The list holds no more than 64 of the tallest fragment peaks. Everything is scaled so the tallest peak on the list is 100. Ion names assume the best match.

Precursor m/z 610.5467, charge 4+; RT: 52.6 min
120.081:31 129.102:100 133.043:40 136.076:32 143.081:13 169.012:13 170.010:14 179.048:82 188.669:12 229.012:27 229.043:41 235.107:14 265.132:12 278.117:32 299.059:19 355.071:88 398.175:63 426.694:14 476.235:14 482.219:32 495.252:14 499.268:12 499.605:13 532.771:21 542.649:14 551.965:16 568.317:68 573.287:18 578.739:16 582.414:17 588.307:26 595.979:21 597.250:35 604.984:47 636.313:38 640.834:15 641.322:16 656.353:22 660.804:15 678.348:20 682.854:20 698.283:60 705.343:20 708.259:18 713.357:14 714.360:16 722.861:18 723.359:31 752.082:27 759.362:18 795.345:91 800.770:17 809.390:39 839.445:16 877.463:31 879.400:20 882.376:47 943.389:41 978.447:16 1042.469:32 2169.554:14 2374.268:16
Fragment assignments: {"imm F": 120.081, "imm C(cam)": 133.043, "imm Y": 136.076, "y6^2+": 398.175, "y3": 482.219, "y4": 597.250, "y5": 698.283, "b12^2+": 722.861, "b12^2+ isotope": 723.359, "y6": 795.345, "y7": 882.376, "y8-17": 978.447}
Possible peptides: {"KSDLHEVKQEYSISPTDFC[+57.0215]R": 0.90}
Calculated mass: 2438.1536 Da | Precursor mass error: +1.7 ppm | Bonds covered: 6 of 19 | Organism: Homo sapiens | Observed mass: 2438.158 Da

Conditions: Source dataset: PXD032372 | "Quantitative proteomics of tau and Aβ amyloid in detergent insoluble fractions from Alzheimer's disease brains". Source organism: Homo sapiens. Sample details: material: frontal cortex; clinical group: Alzheimer's disease. Protease for the digest: Lys-N. How were the spectra acquired? On Orbitrap Eclipse, using HCD.